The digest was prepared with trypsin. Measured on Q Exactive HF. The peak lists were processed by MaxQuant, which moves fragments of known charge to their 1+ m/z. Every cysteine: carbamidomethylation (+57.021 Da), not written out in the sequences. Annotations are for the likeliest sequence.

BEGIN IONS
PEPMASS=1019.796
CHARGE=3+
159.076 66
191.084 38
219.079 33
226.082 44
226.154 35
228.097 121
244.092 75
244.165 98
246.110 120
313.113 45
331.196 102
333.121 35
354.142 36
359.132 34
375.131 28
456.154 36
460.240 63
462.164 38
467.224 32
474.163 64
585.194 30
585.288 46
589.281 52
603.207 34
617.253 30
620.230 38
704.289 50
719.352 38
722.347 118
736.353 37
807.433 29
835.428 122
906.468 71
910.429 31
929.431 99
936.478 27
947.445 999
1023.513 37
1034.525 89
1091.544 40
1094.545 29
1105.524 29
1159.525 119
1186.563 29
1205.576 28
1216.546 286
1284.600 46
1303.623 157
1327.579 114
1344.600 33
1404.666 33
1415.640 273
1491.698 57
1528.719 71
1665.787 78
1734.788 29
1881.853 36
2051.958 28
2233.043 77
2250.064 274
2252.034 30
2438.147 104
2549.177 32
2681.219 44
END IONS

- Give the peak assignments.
  244.165 (y2), 331.196 (y3), 460.240 (y4), 589.281 (y5), 736.353 (y6), 947.445 (y8), 1159.525 (y10), 1216.546 (y11), 1344.600 (y12), 1415.640 (y13), 1528.719 (y14), 1665.787 (y15), 1881.853 (y17), 2051.958 (y19), 2250.064 (y21), 2438.147 (y23), 2681.219 (y25), 159.076 (b2), 246.110 (b3), 620.230 (b6), 226.154 (y2-18), 929.431 (y8-18), 1327.579 (y12-17), 2233.043 (y21-17), 2549.177 (y24-18), 228.097 (b3-18), 474.163 (b5-17), 603.207 (b6-17), 191.084 (SM-28 internal), 219.079 (SM internal), 226.082 (NE-18 internal), 244.092 (NE internal), 333.121 (SMN internal), 354.142 (TDH internal), 375.131 (MNE internal), 462.164 (SMNE internal), 467.224 (ITDH internal), 585.288 (PTGITD internal), 617.253 (PNFEE internal), 704.289 (PNFEES internal)

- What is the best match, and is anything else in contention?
  SASMNESTPTGITDHIAQGPDPNFEESPK (99%)

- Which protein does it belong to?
  OCIA domain-containing protein 1 (Ociad1, G3IEB4), residues 167 to 195.

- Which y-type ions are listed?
  y2, y3, y4, y5, y6, y8, y10, y11, y12, y13, y14, y15, y17, y19, y21, y23 and y25.